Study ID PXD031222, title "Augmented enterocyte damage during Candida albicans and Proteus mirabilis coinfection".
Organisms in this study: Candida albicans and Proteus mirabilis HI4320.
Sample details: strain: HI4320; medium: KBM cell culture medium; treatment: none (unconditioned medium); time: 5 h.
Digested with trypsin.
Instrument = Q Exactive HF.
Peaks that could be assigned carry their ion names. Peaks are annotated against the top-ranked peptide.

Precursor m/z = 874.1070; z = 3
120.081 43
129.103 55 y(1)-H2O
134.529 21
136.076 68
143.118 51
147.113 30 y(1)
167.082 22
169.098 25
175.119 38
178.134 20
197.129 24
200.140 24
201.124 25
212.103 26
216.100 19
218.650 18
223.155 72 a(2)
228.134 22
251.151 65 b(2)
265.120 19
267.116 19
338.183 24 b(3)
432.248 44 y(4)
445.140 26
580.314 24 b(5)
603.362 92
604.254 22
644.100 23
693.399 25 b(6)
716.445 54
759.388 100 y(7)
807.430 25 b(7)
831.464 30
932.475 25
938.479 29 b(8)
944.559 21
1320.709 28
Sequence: HLSELLNMC[+57.0215]DIVSLHVPETPSTK, probability 90%
Mods: carbamidomethylation on C9; Chemical formula: C113H186N30O37S2; Calculated monoisotopic mass: 2619.3037 Da; Matched intensity: 38%; Backbone bonds with an ion: 9 of 22; Source protein: D-3-phosphoglycerate dehydrogenase (serA, B4F0P9); Location: 196-218; Taxon: Proteus mirabilis; Precursor neutral mass: 2619.299 Da; Residues the ladder does not order: H1-L2, E4-L5, C9-V16, P17-T19, P20-T22